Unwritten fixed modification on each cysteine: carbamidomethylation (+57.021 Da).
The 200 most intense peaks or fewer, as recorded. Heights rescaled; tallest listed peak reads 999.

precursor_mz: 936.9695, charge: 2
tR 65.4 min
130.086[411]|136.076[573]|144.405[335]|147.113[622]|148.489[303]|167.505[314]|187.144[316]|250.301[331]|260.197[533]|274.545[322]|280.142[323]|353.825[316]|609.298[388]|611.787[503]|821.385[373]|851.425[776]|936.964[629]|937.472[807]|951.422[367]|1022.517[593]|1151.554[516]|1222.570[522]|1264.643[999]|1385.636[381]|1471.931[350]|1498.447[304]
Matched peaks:
1264.643  y_11
937.472  parent++ 13C
851.425  b_7
936.964  parent++
147.113  y_1
1022.517  y_9
136.076  imm(Y)
260.197  y_2
1222.570  b_11
1151.554  y_10
611.787  b_11++
130.086  y_1-NH3
609.298  b_5
1385.636  b_12
821.385  y_14-NH3++
187.144  a_2
Best match: TLQEHLEGQGEYVELK
Certainty: probable
Chemical formula: C82H129N21O29; Theoretical neutral mass: 1871.9265 Da; Precursor mass error: -1.1 ppm; Bond coverage: 7 of 15; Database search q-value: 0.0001; Protein match: Ribosome binding protein 1a (RRBP1, A0A671YV38); Residues: 1072-1087; Precursor neutral mass: 1871.924 Da

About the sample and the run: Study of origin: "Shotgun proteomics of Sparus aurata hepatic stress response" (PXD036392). Origin (species): Sparus aurata. The sample: material: liver; trial: overcrowding; time: 54 days. Digested with trypsin. Run on Q Exactive.